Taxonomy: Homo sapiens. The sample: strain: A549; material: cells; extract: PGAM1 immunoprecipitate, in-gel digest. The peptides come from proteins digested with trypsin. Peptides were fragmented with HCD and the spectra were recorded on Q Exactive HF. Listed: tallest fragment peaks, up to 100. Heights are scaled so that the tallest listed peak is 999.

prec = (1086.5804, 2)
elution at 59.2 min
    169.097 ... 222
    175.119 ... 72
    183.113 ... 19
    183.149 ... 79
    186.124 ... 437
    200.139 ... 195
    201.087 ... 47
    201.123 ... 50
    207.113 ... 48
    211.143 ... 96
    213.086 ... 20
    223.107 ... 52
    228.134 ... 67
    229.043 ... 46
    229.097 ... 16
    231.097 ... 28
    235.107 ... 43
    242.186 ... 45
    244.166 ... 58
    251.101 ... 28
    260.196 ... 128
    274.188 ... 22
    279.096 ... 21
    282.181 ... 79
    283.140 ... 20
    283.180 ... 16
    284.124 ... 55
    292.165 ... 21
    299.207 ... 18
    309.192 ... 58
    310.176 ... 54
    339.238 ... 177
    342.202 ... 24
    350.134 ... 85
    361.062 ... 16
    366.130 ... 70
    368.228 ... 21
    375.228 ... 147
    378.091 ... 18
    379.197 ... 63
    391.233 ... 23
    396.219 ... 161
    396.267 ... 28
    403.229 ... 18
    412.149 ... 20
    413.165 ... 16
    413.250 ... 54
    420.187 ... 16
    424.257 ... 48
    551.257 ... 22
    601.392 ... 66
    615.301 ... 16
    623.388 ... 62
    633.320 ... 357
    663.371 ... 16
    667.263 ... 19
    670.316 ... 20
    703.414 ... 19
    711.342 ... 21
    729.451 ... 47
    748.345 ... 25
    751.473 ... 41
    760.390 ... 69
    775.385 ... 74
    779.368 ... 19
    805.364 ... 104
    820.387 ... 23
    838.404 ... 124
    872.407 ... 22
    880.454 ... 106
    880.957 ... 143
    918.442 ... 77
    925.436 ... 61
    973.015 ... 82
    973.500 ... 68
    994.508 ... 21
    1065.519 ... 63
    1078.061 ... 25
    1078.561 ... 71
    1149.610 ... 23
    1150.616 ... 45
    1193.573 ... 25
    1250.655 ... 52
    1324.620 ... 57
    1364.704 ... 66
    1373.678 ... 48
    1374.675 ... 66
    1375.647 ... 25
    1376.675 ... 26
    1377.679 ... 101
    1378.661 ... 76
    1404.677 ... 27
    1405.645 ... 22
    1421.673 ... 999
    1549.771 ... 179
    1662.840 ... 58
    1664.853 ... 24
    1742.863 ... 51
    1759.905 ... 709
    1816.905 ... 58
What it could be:
1) NLK[+57.0215]PIKPMQFLGDEETVR - 0.90
Mods: carbamidomethylation on K3; Intensity explained: 58%; Taxon: Homo sapiens; Neutral mass: 2171.146 Da; Order not fixed by the main ion series: N1-L2
Peaks accounted for:
1421.673: y12
1759.905: y15
633.320: y5
200.139: a2
1549.771: y13
339.238: internal PIK
396.219: b3-NH3
375.228: y3
880.957: y15 2+ isotope
880.454: y15 2+
805.364: y7
211.143: internal PI
973.015: y16 2+
183.149: internal PI-CO
918.442: y8
775.385: y13 2+
175.119: y1
228.134: b2
1065.519: y9
623.388: b5
1662.840: y14
1324.620: y11
413.250: b3
1742.863: y15-NH3
201.123: internal TV
242.186: internal IK
751.473: b6
231.097: internal ET
748.345: y6
1193.573: y10
1078.061: p-NH3 2+
274.188: y2
711.342: y12 2+
213.086: internal ET-H2O
183.113: internal TV-H2O
299.207: internal LK[+57.0215]
615.301: y5-H2O